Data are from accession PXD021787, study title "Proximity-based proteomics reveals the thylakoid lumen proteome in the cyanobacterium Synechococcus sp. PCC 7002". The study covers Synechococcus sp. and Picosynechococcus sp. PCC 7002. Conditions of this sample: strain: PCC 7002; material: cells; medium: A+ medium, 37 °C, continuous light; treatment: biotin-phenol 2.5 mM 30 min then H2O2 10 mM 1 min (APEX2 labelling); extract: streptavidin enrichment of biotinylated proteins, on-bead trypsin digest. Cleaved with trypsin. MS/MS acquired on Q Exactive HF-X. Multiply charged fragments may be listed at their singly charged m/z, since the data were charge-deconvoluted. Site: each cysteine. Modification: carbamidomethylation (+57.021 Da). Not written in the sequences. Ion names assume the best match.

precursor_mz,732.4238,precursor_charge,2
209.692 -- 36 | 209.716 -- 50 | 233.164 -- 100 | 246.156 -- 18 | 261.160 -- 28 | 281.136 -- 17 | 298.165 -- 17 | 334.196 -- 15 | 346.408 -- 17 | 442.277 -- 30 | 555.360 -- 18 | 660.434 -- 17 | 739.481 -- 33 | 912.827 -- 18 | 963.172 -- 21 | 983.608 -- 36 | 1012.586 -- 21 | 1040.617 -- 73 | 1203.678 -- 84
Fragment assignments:
- y4, 442.277
- y5, 555.360
- y7, 739.481
- y9, 983.608
- y10, 1040.617
- y11, 1203.678
- b2, 261.160
- a2, 233.164
Leading candidate: FLYGPFALLGPLR, probability 99%
Mods: none | Elemental formula: C74H110N16O15 | Monoisotopic mass: 1462.8337 Da | Intensity explained: 62% | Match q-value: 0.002 | Source protein: Photosystem I reaction center subunit XI (psaL, Q54753) | Protein positions: 55-67 | Order taken from the database: F1-L2, P5-F6, A7-L8, G10-R13